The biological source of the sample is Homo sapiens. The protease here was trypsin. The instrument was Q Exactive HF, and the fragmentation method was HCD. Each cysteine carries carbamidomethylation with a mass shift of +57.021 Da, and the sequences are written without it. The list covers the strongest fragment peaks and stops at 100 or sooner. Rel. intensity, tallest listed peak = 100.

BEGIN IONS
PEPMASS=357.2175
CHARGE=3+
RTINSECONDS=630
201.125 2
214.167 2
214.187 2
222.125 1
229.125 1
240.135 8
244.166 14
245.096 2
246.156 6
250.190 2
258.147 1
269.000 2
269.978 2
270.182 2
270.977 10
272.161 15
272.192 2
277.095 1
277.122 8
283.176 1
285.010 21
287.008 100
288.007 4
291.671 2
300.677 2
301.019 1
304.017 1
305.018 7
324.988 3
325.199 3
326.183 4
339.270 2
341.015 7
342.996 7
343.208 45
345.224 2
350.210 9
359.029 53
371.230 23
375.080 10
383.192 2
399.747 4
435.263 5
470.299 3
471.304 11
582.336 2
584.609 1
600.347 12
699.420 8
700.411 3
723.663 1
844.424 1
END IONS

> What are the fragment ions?
246.16 (y2 +AR) | 343.21 (y3 +P) | 471.30 (y4 +K) | 600.35 (y5 +E) | 300.68 (y5²⁺) | 699.42 (y6 +V) | 350.21 (y6²⁺) | 399.75 (y7²⁺ +V) | 435.26 (y8²⁺ +A) | 272.16 (b2 +K[+72.0211]A) | 371.23 (b3 +V) | 470.30 (b4 +V) | 325.20 (y3-H2O) | 326.18 (y3-NH3) | 582.34 (y5-H2O) | 291.67 (y5-H2O²⁺) | 244.17 (a2) | 270.18 (int(AVV))

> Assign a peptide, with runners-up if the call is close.
K[+72.0211]AVVEKPAR (0.90)

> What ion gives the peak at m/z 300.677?
The identity of the m/z 300.677 peak is y5²⁺: the last 5 residues (EKPAR), charge 2+.

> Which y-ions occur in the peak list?
y2, y3, y4, y5, y6, y7 and y8.